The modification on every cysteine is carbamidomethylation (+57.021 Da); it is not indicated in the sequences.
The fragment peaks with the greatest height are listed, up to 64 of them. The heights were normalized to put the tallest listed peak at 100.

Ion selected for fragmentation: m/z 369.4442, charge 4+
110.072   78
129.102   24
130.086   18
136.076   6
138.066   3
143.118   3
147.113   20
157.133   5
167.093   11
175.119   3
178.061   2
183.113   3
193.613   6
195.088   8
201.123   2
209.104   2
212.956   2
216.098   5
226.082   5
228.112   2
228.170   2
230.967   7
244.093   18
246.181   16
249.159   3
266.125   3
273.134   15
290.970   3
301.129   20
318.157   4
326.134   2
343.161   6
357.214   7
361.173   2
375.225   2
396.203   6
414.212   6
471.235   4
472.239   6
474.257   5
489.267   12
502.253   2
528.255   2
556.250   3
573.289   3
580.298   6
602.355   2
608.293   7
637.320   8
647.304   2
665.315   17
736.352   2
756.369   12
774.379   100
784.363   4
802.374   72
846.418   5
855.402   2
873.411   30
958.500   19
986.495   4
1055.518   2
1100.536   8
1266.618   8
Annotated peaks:
110.072	immonium H
129.102	y1-H2O+
130.086	y1-NH3+
136.076	immonium Y
147.113	y1+
167.093	internal-GH-CO
195.088	internal-GH
209.104	internal-HA
216.098	internal-NE-CO
226.082	internal-NE-H2O
228.170	y2-H2O+
244.093	internal-NE
246.181	y2+
266.125	internal-GHA
273.134	a2+
301.129	b2+
343.161	internal-NEV
357.214	y3-H2O+
375.225	y3+
396.203	b3-H2O+
414.212	b3+
471.235	b4+
472.239	y4-NH3+
489.267	y4+
580.298	a5+
602.355	y5+
608.293	b5+
637.320	a6+
647.304	b6-H2O+
665.315	b6+
774.379	a7+
784.363	b7-H2O+
802.374	b7+
855.402	b8-H2O+
873.411	b8+
958.500	a9+
986.495	b9+
1100.536	b10+
Candidate: HYIGHGHAINEVK (firm)
Chemical formula: C66H99N21O18 | Error: -0.0 ppm | Bond coverage: 11 of 12 | Precursor neutral mass: 1473.748 Da | Order not fixed by the main ion series: H1-Y2

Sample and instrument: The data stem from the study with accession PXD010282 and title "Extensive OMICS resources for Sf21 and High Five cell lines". Species listed for the study: Spodoptera frugiperda and Trichoplusia ni. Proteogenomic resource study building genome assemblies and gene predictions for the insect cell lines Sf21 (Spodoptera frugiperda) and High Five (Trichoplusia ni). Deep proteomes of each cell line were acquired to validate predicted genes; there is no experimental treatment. Sample details: strain: Sf21; material: cells; extract: tryptic peptides, high pH reversed-phase prefractionated; method: MaxQuant Andromeda peak list, HCD FTMS. The protein sample was treated with trypsin for digestion. Fragment peaks have been charge-reduced to 1+ wherever their charge could be determined.